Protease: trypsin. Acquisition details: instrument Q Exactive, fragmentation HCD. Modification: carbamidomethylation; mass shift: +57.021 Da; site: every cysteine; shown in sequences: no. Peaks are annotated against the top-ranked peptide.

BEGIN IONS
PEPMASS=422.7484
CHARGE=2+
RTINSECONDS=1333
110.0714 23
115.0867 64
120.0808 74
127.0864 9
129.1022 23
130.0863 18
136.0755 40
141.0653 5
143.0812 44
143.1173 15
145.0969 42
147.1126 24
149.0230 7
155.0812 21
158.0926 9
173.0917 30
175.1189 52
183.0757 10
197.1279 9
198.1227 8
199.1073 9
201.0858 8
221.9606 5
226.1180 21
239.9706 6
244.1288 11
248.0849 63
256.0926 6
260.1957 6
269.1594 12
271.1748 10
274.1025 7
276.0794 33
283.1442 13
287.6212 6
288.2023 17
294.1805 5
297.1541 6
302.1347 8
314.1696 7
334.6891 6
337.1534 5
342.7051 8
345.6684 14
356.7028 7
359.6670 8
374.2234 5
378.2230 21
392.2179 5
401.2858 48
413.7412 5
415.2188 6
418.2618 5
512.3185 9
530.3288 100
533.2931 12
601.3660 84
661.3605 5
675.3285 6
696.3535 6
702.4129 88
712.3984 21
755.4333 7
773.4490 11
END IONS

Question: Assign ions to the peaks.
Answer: y1 +R 175.1189 | y2 +L 288.2023 | y3 +L 401.2858 | y4 +E 530.3288 | y5 +A 601.3660 | y6 +T 702.4129 | y7 +A 773.4490 | b2 +AA 143.0812 | b3 +T 244.1288 | y1-NH3 158.0926 | y2-NH3 271.1748 | y4-H2O 512.3185 | y6-H2O++ 342.7051 | y7-H2O 755.4333 | y7-H2O++ 378.2230 | b3-H2O 226.1180 | b4-H2O 297.1541 | a2 115.0867 | parent-H2O++ 413.7412 | internal AT-CO 145.0969 | internal AT-H2O 155.0812 | internal AT 173.0917 | internal AE-H2O 183.0757 | internal AE 201.0858 | internal TAE 302.1347 | internal AEL 314.1696 | internal TAEL 415.2188

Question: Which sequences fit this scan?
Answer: AATAELLR, near certain